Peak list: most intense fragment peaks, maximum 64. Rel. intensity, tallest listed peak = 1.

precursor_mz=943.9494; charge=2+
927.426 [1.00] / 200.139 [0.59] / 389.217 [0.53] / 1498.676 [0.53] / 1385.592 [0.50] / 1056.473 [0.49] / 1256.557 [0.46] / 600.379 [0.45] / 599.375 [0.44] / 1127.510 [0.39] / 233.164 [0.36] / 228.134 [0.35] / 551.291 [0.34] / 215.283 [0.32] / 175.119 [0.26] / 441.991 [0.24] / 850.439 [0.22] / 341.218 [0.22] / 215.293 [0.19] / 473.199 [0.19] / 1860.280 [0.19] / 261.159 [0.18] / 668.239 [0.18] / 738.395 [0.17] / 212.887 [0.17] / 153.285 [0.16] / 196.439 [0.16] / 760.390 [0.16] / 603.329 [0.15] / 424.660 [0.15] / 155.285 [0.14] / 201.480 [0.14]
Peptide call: LFQLEEAEGGFDQFTR - almost certain, 99%
Modifications: none
Molecular formula: C85H123N21O28
Error: -0.2 ppm
Matched intensity: 52%
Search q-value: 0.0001
Source protein: 1,4-alpha-glucan branching enzyme (GBE1, A0A671V463)
Residues: 41-56
Protein's organism: Sparus aurata
Precursor neutral mass: 1885.884 Da
Stretches of unproven order: L1-F2, G9-D12, Q13-T15
Assignments:
175.119,y1
551.291,y4
927.426,y8
1056.473,y9
1127.510,y10
1256.557,y11
1385.592,y12
1498.676,y13
261.159,b2
389.217,b3
760.390,b6
233.164,a2

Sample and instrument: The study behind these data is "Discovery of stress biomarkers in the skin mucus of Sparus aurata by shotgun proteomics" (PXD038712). Taxon: Sparus aurata. The proteins were cleaved with trypsin. Run on Q Exactive.